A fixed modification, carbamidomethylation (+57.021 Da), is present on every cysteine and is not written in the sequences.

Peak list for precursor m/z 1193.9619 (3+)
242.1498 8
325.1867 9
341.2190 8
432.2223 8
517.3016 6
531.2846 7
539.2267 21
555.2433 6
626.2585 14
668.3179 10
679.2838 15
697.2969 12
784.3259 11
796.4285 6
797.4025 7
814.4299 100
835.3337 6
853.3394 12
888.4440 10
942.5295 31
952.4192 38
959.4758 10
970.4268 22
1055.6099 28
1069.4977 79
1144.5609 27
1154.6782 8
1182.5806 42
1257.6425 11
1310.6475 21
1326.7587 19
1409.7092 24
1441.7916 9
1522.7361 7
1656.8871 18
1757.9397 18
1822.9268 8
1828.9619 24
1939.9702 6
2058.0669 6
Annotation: y(4) at 517.3016; y(7) at 814.4299; y(8) at 942.5295; y(9) at 1055.6099; y(10) at 1154.6782; y(12) at 1326.7587; y(13) at 1441.7916; y(15) at 1656.8871; y(16) at 1757.9397; y(17) at 1828.9619; y(19) at 2058.0669; b(4) at 539.2267; b(5) at 626.2585; b(6) at 697.2969; b(7) at 784.3259; b(9) at 970.4268; b(10) at 1069.4977; b(11) at 1182.5806; b(12) at 1310.6475; b(13) at 1409.7092; b(17) at 1822.9268; y(7)-H2O at 796.4285; y(7)-NH3 at 797.4025; y(18)-NH3 at 1939.9702; b(6)-H2O at 679.2838; b(8)-H2O at 853.3394; b(9)-H2O at 952.4192; internal LQ at 242.1498; internal VLQ at 341.2190; internal PAEEQ at 555.2433
Best match: [Acetyl]-MDLHSASSVVLQVLTQATSQDTAVLKPAEEQLK
Reliability: 99%
PTMs: acetylation on the N-terminus | Chemical formula: C154H259N41O54S | Calculated monoisotopic mass: 3578.8502 Da | Backbone bonds with an ion: 20 of 32 | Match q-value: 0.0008 | Residues whose order the peaks leave open: M1-H4, S8-V9, T15-Q16, S19-Q20, T22-A23, P27-E29, E30-K33

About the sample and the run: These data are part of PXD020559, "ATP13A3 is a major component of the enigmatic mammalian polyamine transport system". This sample is of Cricetulus griseus origin. Experimental condition: strain: CHO cells; material: cells; extract: membrane fraction. Peptides were produced with trypsin as the protease. The spectra were recorded on Q Exactive HF. Where isotope peaks gave a fragment's charge, it was converted to its singly charged m/z.